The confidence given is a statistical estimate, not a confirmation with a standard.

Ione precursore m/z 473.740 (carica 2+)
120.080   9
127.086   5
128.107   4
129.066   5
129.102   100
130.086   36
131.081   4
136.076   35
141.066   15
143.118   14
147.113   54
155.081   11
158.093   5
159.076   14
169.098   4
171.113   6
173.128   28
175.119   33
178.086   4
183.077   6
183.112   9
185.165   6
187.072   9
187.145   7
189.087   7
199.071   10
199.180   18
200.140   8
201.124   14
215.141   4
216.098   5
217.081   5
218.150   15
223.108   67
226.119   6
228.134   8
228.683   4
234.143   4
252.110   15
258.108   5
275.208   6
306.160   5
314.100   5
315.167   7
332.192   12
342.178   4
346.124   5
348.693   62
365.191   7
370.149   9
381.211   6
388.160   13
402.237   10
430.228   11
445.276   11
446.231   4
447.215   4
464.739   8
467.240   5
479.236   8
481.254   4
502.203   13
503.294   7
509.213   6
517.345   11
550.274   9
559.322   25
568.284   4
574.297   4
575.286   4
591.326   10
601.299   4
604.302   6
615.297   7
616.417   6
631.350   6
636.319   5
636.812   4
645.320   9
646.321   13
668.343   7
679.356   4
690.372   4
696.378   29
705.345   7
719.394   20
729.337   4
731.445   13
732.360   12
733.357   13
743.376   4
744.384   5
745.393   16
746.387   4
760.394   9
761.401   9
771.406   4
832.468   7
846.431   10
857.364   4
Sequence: SYHNINAK (prob. 99%)
Modifications: none
Matched intensity: 48%
Cleavages seen: 7 of 7
Peaks accounted for: y1-H2O+ at 129.102, y1-NH3+ at 130.086, Imm-Y at 136.076, y1+ at 147.113, y2-H2O+ at 200.140, y2-NH3+ at 201.124, y2+ at 218.150, a2+ at 223.108, y3-NH3+ at 315.167, y3+ at 332.192, int(NIN) at 342.178, y6++ at 348.693, int(HNI) at 365.191, b3-H2O+ at 370.149, b3+ at 388.160, y7++ at 430.228, y4+ at 445.276, precursor-H2O++ at 464.739, int(HNIN) at 479.236, b4+ at 502.203, y5+ at 559.322, b5+ at 615.297, y6-NH3+ at 679.356, y6+ at 696.378, b6+ at 729.337

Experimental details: Proteins were subjected to digestion with trypsin. Instrument: Q Exactive HF, HCD.